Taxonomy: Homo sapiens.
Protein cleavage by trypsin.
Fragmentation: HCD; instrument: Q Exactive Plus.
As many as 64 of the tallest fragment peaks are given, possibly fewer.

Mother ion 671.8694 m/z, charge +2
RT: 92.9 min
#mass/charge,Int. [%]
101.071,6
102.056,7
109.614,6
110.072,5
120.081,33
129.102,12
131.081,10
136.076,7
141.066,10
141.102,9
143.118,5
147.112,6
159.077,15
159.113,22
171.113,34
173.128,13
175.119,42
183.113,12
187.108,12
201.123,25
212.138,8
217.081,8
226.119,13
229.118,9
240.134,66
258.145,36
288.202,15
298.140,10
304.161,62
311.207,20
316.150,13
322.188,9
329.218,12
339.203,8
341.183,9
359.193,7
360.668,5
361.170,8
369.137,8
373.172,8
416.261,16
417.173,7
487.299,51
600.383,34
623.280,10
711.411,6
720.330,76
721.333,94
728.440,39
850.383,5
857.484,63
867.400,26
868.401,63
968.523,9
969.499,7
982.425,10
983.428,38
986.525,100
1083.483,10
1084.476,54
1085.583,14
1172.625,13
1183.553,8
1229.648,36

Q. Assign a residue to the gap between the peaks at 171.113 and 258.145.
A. The two peaks differ by 87.032; this matches serine (S), residue mass 87.032.

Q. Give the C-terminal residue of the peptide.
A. R = arginine.

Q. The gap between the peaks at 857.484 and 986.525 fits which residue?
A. The two peaks differ by 129.041; this matches glutamate (E), residue mass 129.043.

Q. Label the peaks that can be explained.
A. 101.071 Imm-Q, 102.056 Imm-E, 143.118 a2, 159.113 internal-SV-CO, 171.113 b2, 175.119 y1, 187.108 internal-SV, 201.123 internal-VE-CO, 229.118 internal-VE, 240.134 b3-H2O, 258.145 b3, 288.202 y2, 298.140 internal-SVE-H2O, 316.150 internal-SVE, 339.203 b4-H2O, 373.172 internal-GSVE, 416.261 y3, 487.299 y4, 600.383 y5, 711.411 y6-NH3, 728.440 y6, 857.484 y7, 968.523 y8-H2O, 969.499 y8-NH3, 986.525 y8, 1172.625 y10, 1229.648 y11

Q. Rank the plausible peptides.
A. IGSVEEQLAQLR
Match probability: 99%
Next best: none in contention

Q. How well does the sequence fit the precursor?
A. We calculate m/z 671.8699, so the error is -0.7 ppm.

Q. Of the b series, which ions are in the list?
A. b2 and b3.